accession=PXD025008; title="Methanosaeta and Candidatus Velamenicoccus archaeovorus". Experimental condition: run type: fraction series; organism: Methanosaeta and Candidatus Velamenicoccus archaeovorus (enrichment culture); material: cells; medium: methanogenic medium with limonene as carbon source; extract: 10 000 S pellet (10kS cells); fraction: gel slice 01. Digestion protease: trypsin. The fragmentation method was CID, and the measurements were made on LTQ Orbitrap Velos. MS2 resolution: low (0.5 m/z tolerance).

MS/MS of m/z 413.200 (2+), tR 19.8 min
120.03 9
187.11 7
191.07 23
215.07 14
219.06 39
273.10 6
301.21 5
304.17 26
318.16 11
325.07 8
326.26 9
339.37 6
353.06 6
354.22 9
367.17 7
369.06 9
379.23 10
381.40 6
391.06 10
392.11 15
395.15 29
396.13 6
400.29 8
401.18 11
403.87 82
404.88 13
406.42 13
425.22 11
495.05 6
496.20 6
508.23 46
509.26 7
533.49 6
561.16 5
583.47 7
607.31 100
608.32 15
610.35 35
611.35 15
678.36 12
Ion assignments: 191.07 is a2, 215.07 is y2-NH3, 219.06 is b2, 301.21 is b3-NH3, 304.17 is y5^2, 318.16 is b3, 379.23 is y3, 403.87 is precursor-H2O^2, 508.23 is y4, 509.26 is y4 13C, 607.31 is y5, 608.32 is y5 13C, 678.36 is y6
Plausible peptides:
1. FAVEM[Oxidation]GR: 95%
Modified residues: oxidation on M5
Bond coverage: 4 of 6
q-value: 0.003